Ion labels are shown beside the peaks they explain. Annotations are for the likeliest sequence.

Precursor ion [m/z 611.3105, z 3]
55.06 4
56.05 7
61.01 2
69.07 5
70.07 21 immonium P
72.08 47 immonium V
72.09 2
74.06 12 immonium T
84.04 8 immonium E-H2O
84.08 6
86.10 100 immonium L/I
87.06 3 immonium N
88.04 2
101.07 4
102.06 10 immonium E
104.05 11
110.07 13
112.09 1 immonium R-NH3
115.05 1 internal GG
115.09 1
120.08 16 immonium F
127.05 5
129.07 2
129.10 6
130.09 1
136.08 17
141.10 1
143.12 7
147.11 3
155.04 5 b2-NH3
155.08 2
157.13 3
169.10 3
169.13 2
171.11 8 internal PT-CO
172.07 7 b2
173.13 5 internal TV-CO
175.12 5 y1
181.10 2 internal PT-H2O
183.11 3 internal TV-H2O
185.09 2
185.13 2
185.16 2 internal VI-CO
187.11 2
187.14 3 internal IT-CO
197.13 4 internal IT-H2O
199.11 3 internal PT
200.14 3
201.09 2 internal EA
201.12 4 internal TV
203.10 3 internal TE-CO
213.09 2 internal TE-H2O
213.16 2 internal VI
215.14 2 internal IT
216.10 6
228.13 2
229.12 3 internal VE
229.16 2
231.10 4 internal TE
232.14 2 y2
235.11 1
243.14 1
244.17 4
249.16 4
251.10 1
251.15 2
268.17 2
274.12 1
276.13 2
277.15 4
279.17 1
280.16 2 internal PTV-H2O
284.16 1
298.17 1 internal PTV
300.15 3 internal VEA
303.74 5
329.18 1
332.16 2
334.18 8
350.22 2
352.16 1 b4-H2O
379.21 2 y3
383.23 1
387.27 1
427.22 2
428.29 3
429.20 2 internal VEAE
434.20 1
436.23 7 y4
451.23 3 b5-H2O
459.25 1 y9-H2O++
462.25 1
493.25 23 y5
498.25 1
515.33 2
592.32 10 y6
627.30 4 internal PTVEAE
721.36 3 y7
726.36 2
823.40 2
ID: GNPTVEAEVITEVGGFGR, 90%
Precursor mass error: -0.8 ppm | Intensity explained: 66% | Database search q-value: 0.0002 | Species: Fructobacillus tropaeoli | Observed mass: 1830.910 Da | Order not shown by the fragments: G1-N2, P3-T11

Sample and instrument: Organism(s): Fructobacillus tropaeoli. The sample: strain: CRL 2034; material: cell-free extract; medium: MRSf; time: 24 h growth; extract: size-exclusion chromatography selenium peak fraction, trypsin digest. Proteolytic enzyme: trypsin. Setup: Q Exactive HF, HCD.